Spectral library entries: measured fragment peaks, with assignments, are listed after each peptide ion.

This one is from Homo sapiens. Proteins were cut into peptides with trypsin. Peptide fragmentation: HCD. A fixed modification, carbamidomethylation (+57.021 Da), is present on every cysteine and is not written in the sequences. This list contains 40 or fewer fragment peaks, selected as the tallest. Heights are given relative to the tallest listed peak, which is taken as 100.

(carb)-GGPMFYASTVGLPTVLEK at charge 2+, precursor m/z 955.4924
- 101.072 14%
- 110.071 13%
- 120.081 48% [imm(F)]
- 129.102 59% [y1-H2O]
- 136.076 25% [imm(Y)]
- 147.113 37% [y1]
- 175.120 15%
- 227.645 11%
- 255.108 76% [b3]
- 286.140 21%
- 304.809 19%
- 310.150 74%
- 313.189 12%
- 357.177 11%
- 360.196 13%
- 386.150 100% [b4]
- 389.240 39% [y3]
- 414.197 44%
- 505.221 12% [a5]
- 527.281 19%
- 533.218 60% [b5]
- 598.318 51%
- 643.344 43%
- 669.358 48%
- 686.407 97% [y6]
- 696.274 14% [b6]
- 730.384 58%
- 767.312 12% [b7]
- 782.435 14%
- 799.487 12% [y7]
- 845.413 20%
- 856.509 57% [y8]
- 1008.467 45%
- 1009.485 16%
- 1143.676 15% [y11]
- 1171.526 21%
- 1214.714 16% [y12]
- 1286.550 25%
- 1377.757 40% [y13]
- 1640.694 11%
Est. probability: 0.99

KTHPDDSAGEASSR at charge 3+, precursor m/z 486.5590
- 110.072 16% [imm(H)]
- 141.066 8% [int(SA-H2O)]
- 158.093 6% [y1-NH3]
- 159.077 11% [int(SA)]
- 175.120 12% [y1]
- 187.072 15% [int(GE)]
- 213.088 11% [int(PD)]
- 239.115 10% [int(TH)]
- 245.125 6% [y2-NH3]
- 262.152 10% [y2]
- 281.635 6% [b5-NH3^2]
- 305.173 9%
- 323.184 7%
- 328.115 20% [int(PDD)]
- 331.189 8%
- 339.150 6% [b6-NH3^2]
- 349.183 41% [y3]
- 367.210 13% [b3]
- 373.659 6%
- 382.173 7% [b7-H2O^2]
- 382.668 6% [b7-NH3^2]
- 391.178 7% [b7^2]
- 397.136 6%
- 402.211 6% [y4-H2O]
- 415.147 7% [int(PDDS)]
- 417.691 6% [b8-H2O^2]
- 420.221 100% [y4]
- 531.253 9% [y5-H2O]
- 546.235 7% [y11^2]
- 549.265 26% [y5]
- 588.275 10% [y6-H2O]
- 606.286 97% [y6]
- 677.322 20% [y7]
- 763.339 6% [b7-H2O]
- 764.352 12% [y8]
- 781.348 6% [b7]
- 852.386 5% [b8]
- 879.381 8% [y9]
- 909.408 7% [b9]
- 994.406 6% [y10]
Est. probability: 0.99

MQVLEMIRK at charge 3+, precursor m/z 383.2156
- 147.113 6% [y1]
- 149.074 24%
- 182.128 11%
- 183.113 18%
- 185.164 32% [int(VL-CO)]
- 200.139 22% [y3-NH3^2]
- 210.123 8%
- 213.160 14% [int(VL)]
- 215.139 8% [int(LE-CO)]
- 228.134 10% [int(QV)]
- 243.079 12% [b2-NH3]
- 243.133 14% [int(LE)]
- 260.106 29% [b2]
- 274.172 11% [y4^2]
- 288.202 8%
- 303.213 20% [y2]
- 324.191 11%
- 329.688 11% [y5-H2O^2]
- 338.693 7% [y5^2]
- 359.174 15% [b3]
- 367.216 6%
- 371.536 8%
- 371.868 9%
- 395.235 38% [y6^2]
- 416.297 34% [y3]
- 419.241 12%
- 435.745 12%
- 444.769 27% [y7^2]
- 453.233 7%
- 499.794 39% [y8-H2O^2]
- 500.287 69% [y8-NH3^2]
- 508.798 8% [y8^2]
- 547.337 65% [y4]
- 548.267 11%
- 548.358 12%
- 658.370 12% [y5-H2O]
- 659.357 6% [y5-NH3]
- 661.368 13%
- 676.379 100% [y5]
- 789.463 66% [y6]
Est. probability: 0.99

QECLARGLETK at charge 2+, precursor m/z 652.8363
- 101.072 5% [a1]
- 112.076 5%
- 129.103 23% [y1-H2O]
- 130.086 16% [y1-NH3]
- 133.043 7% [imm(C(cam))]
- 147.113 25% [y1]
- 171.077 4%
- 212.103 6%
- 213.087 5%
- 230.114 9% [a2]
- 230.150 9% [y2-H2O]
- 240.098 7% [b2-H2O]
- 248.161 42% [y2]
- 258.109 7% [b2]
- 276.102 7%
- 359.194 6% [y3-H2O]
- 401.113 10% [b3-NH3]
- 417.225 11%
- 520.254 7% [b9-H2O^2]
- 524.284 9% [y9^2]
- 539.287 9%
- 570.779 5% [b10-H2O^2]
- 579.786 8% [b10^2]
- 588.806 6% [y10^2]
- 623.307 5%
- 634.824 9%
- 635.321 17%
- 643.831 59% [p-H2O^2]
- 644.326 100% [p-NH3^2]
- 774.446 9% [y7]
- 828.410 6%
- 887.530 4% [y8]
- 911.443 6% [b8-NH3]
- 1012.494 5%
- 1029.525 5%
- 1040.485 17% [b9-NH3]
- 1047.562 16% [y9]
- 1057.510 17% [b9]
- 1141.535 5% [b10-NH3]
- 1158.561 5% [b10]
Est. probability: 0.99